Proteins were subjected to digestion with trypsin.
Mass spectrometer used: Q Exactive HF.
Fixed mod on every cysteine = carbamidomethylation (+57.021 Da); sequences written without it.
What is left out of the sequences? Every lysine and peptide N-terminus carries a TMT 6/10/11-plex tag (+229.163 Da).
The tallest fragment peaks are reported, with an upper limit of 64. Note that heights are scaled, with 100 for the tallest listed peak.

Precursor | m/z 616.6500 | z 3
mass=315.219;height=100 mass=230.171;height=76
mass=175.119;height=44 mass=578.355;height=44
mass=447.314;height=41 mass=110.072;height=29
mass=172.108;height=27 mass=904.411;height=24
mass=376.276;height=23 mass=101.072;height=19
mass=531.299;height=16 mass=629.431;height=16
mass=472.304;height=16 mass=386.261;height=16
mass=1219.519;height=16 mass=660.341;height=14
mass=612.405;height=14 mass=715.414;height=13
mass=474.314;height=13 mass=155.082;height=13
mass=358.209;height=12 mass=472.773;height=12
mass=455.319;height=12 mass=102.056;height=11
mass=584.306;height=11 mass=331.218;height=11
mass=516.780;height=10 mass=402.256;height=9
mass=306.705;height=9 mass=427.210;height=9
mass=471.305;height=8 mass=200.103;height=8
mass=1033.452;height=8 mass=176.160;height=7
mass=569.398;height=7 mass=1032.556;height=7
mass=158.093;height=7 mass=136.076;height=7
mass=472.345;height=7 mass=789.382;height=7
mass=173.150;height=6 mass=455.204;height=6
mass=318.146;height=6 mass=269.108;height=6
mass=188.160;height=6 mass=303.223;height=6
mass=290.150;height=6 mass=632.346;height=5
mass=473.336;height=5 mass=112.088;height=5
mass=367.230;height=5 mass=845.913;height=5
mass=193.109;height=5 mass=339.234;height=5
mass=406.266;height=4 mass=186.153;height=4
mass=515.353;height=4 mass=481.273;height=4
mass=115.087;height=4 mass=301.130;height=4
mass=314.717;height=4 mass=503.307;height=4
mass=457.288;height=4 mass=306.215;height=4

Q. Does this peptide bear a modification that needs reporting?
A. No.

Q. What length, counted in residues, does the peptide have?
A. Peptide length = 12 residues.

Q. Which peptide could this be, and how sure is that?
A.
1) TAEEEDEADPKR (confidence 90%)

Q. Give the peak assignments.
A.
- Imm-E, 102.056
- Imm-R-NH3, 112.088
- y(1)-NH3+, 158.093
- y(1)+, 175.119
- intact tag, 230.171
- a(1)+, 303.223
- y(3)-NH3++, 306.705
- y(3)++, 315.219
- b(1)+, 331.218
- b(2)+, 402.256
- y(6)++, 472.773
- a(3)+, 503.307
- y(2)-NH3+, 515.353
- b(3)+, 531.299
- y(3)-NH3+, 612.405
- y(3)+, 629.431
- a(4)+, 632.346
- b(4)+, 660.341
- b(5)+, 789.382
- b(6)+, 904.411
- b(7)+, 1033.452
- b(9)+, 1219.519

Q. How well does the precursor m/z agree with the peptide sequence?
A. The error is -1.8 ppm, given a calculated m/z of 616.6511.

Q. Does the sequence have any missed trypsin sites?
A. missed=1; after K11.